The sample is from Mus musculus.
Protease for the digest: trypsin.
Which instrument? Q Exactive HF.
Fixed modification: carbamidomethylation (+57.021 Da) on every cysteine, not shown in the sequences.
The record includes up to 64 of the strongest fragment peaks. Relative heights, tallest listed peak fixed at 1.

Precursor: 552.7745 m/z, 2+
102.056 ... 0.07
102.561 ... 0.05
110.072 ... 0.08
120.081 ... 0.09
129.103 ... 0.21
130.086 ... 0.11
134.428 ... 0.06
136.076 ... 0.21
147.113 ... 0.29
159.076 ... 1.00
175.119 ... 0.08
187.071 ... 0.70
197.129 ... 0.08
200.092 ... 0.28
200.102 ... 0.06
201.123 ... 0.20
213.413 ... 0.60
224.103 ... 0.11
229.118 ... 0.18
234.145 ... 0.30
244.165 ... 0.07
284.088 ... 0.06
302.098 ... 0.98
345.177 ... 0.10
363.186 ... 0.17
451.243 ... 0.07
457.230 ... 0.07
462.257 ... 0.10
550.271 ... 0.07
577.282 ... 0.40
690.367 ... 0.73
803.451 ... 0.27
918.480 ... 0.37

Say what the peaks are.
147.113 y1 +K
234.145 y2 +S
363.186 y3 +E
462.257 y4 +V
577.282 y5 +D
690.367 y6 +L
803.451 y7 +L
918.480 y8 +D
187.071 b2 +DA
302.098 b3 +D
129.103 y1-H2O
130.086 y1-NH3
345.177 y3-H2O
284.088 b3-H2O
159.076 a2
201.123 internal-DL-CO
229.118 internal-DL
457.230 internal-DLLD
102.056 Imm-E

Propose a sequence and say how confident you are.
- DADLLDVESK - confident

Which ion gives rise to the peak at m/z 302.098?
m/z 302.098: b3, the first 3 residues (DAD), charge 1+.